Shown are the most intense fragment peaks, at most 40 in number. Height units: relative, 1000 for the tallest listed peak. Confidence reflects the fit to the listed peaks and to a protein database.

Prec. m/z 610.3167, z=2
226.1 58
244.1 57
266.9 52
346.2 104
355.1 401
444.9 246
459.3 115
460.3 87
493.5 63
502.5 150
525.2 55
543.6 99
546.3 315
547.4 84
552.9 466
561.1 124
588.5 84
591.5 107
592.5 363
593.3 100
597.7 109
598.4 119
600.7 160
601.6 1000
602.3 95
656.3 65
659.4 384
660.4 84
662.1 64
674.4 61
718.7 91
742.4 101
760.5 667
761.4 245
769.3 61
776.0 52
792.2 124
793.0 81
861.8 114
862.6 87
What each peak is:
346.2,y3
444.9,y8++
459.3,y4
460.3,b4
493.5,y9-H2O++
502.5,y9++
546.3,y5
547.4,y5 13C
552.9,y10++
561.1,b5
601.6,parent-H2O++
656.3,b6-H2O
659.4,y6
660.4,y6 13C
674.4,b6
742.4,y7-H2O
760.5,y7
761.4,b7
Plausible peptides:
1. DTDKTLSLGNR (confident)
Formula: C49H86N16O20; Theoretical neutral mass: 1218.6204 Da; Precursor error: -1.3 ppm; Share of listed intensity explained: 63%; Bond coverage: 8 of 10; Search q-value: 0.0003; Neutral mass: 1218.619 Da

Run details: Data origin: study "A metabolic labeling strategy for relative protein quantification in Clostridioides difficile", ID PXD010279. The sample derives from Clostridioides difficile 630. Recorded for this sample: strain: 630Δerm; material: cells; extract: cytosolic protein fraction; medium: brain heart infusion (BHI) complex medium; time: late exponential phase; internal standard: 15N-labelled cells grown on 15N-CDCM. For digestion, trypsin was used. Acquisition: CID on LTQ Orbitrap Velos. Low-resolution MS/MS; allow 0.5 m/z on fragment masses.